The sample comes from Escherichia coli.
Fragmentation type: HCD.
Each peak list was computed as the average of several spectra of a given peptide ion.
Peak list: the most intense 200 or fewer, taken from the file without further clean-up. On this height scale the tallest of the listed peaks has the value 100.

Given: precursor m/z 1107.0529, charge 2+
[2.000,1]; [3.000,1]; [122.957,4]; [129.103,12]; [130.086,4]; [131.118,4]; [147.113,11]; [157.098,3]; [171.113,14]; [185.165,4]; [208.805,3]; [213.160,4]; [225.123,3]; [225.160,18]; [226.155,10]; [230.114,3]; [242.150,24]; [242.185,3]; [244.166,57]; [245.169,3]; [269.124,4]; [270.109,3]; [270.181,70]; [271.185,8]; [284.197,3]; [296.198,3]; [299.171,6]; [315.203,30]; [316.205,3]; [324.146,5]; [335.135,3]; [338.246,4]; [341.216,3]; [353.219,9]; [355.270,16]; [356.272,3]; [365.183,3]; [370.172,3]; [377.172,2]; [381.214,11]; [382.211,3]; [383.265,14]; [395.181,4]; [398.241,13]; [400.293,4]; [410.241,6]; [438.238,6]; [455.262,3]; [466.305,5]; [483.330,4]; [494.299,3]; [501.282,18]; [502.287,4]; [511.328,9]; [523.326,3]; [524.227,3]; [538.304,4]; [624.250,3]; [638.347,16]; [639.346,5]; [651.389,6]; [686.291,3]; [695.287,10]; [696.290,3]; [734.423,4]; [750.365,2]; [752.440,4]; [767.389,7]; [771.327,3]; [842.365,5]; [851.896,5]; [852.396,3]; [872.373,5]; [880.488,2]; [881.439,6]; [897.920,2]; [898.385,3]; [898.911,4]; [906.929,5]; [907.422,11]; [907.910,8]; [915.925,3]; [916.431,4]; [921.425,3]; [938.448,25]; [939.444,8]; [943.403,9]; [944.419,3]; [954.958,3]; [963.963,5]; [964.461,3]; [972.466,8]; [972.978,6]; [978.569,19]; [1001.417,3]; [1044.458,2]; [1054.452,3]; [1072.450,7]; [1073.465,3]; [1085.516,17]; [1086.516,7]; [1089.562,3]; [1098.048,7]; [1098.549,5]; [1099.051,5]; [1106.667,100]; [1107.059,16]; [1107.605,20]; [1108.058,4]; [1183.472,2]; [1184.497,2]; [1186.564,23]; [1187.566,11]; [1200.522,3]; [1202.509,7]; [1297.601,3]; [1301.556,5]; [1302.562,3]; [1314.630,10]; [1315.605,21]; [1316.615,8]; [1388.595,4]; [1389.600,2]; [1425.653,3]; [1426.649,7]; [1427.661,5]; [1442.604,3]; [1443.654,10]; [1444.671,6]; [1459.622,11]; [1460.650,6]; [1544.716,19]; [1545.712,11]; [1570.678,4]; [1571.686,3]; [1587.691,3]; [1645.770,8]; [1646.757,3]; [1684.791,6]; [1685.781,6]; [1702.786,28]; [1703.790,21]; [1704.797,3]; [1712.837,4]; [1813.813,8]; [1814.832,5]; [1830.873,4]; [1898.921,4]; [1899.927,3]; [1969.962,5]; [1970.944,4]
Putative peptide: (me)-VGVLQGTTQETFGNEHWAPK
Posterior probability: 0.99
Other candidates: -
Modified residues: methylation on the N-terminus
Calculated mass: 2212.0913 Da
Protein match: Histidine-binding periplasmic protein (hisJ, P0AEU0)
Position in protein: 136-155
Organism: Escherichia coli
Stretches of unproven order: V1-G2, G13-N14
Explained peaks: 147.11 -> y1; 244.17 -> y2; 315.20 -> y3; 501.28 -> y4; 638.35 -> y5; 767.39 -> y6; 938.45 -> y8; 1085.52 -> y9; 1186.56 -> y10; 1315.61 -> y11; 1443.65 -> y12; 1544.72 -> y13; 1645.77 -> y14; 1702.79 -> y15; 851.90 -> y15^2; 915.93 -> y16^2; 972.47 -> y17^2; 171.11 -> b2; 270.18 -> b3; 383.27 -> b4; 511.33 -> b5; 1712.84 -> b16; 1898.92 -> b17; 1969.96 -> b18; 129.10 -> y1-H2O; 130.09 -> y1-NH3; 226.16 -> y2-H2O; 750.37 -> y6-NH3; 921.43 -> y8-NH3; 1297.60 -> y11-H2O; 1425.65 -> y12-H2O; 1426.65 -> y12-NH3; 1684.79 -> y15-H2O; 1813.81 -> y16-NH3; 906.93 -> y16-H2O^2; 907.42 -> y16-NH3^2; 963.96 -> y17-NH3^2; 494.30 -> b5-NH3; 651.39 -> b7-H2O; 752.44 -> b8-H2O; 880.49 -> b9-H2O; 242.19 -> a3; 355.27 -> a4; 483.33 -> a5; 1098.05 -> prec-H2O^2; 1107.06 -> prec^2; 157.10 -> internal GV; 185.17 -> internal VL-CO; 213.16 -> internal VL; 230.11 -> internal TQ; 242.15 -> internal LQ; 299.17 -> internal LQG; 324.15 -> internal HW; 341.22 -> internal VLQ; 395.18 -> internal HWA; 398.24 -> internal GVLQ; 524.23 -> internal EHWA; 245.17 -> y2+i; 271.19 -> b3+i; 316.21 -> y3+i; 356.27 -> a4+i; 502.29 -> y4+i; 639.35 -> y5+i; 852.40 -> y15^2+i; 907.91 -> y16-NH3^2+i; 916.43 -> y16^2+i; 939.44 -> y8+i; 964.46 -> y17-NH3^2+i; 972.98 -> y17^2+i; 1086.52 -> y9+i; 1098.55 -> prec-H2O^2+i; 1099.05 -> prec-H2O^2+2i; 1187.57 -> y10+i; 1316.62 -> y11+i; 1427.66 -> y12-NH3+i; 1444.67 -> y12+i; 1545.71 -> y13+i; 1646.76 -> y14+i; 1685.78 -> y15-H2O+i; 1703.79 -> y15+i; 1704.80 -> y15+2i; 1814.83 -> y16-NH3+i; 1899.93 -> b17+i; 1970.94 -> b18+i